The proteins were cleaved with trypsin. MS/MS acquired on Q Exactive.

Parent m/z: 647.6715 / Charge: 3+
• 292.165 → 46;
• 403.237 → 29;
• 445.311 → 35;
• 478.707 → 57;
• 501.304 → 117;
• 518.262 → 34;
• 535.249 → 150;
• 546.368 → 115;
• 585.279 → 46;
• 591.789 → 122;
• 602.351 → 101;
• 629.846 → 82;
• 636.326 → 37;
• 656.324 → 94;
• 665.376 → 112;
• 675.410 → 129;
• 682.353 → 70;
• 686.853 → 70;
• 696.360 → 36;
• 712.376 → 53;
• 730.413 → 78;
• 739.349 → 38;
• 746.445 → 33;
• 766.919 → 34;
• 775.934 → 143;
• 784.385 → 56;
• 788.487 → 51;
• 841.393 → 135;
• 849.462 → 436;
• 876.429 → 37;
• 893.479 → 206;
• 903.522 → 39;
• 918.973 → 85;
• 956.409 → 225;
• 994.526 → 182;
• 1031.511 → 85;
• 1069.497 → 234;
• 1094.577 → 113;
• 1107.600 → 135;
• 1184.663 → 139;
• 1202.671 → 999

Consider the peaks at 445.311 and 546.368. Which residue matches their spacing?
A difference of 101.057 is observed; it matches threonine (T), residue mass 101.048.

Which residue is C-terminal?
K (lysine).

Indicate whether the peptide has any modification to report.
Negative.

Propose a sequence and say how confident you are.
NEFGYKPTTDLETGLKK
Confidence in the match: 99%

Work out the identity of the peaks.
292.17 = internal-YK; 445.31 = y4; 546.37 = y5; 675.41 = y6; 739.35 = b6; 766.92 = y14-H2O++; 775.93 = y14++; 788.49 = y7; 849.46 = y15++; 903.52 = y8; 1184.66 = y11-H2O; 1202.67 = y11

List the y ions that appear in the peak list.
y4, y5, y6, y7, y8, y11, y14 and y15.

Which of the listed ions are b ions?
b6.

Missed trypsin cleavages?
Missed cleavages: 1; C-terminal to K16.